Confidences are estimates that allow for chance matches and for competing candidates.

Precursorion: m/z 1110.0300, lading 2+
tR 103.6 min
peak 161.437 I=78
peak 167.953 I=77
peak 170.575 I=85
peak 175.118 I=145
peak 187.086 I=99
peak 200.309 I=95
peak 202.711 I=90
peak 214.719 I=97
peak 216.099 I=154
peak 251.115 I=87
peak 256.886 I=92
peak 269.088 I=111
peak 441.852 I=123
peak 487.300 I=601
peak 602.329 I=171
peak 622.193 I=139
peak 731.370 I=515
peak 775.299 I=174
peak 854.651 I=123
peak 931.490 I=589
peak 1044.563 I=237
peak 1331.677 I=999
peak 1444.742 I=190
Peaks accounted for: y1 +R at 175.12 | y4 +QLA at 487.30 | y5 +D at 602.33 | y6 +E at 731.37 | y8 +TV at 931.49 | y9 +I at 1044.56 | y12 +GTE at 1331.68 | y13 +L at 1444.74 | b6 at 775.30 | internal-NT at 216.10
Ranking: {"[+43.0058]-WNTDNTLGTEITVEDQLAR": "90%"}
PTMs: carbamylation on the N-terminus
Chemical formula: C93H147N27O36
Calculated mass: 2218.0502 Da
Mass error: -2.1 ppm
Matched intensity: 74%
Taxon: Homo sapiens
Measured neutral mass: 2218.045 Da

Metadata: Origin (species): Homo sapiens. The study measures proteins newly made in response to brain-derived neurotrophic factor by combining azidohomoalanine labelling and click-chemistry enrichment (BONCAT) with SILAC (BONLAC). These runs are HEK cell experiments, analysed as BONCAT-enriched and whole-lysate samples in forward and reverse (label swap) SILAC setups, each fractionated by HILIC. The sample: material: cultured cells; fraction: HILIC fraction 10. Proteins were subjected to digestion with trypsin. Note that fragmentation was by HCD.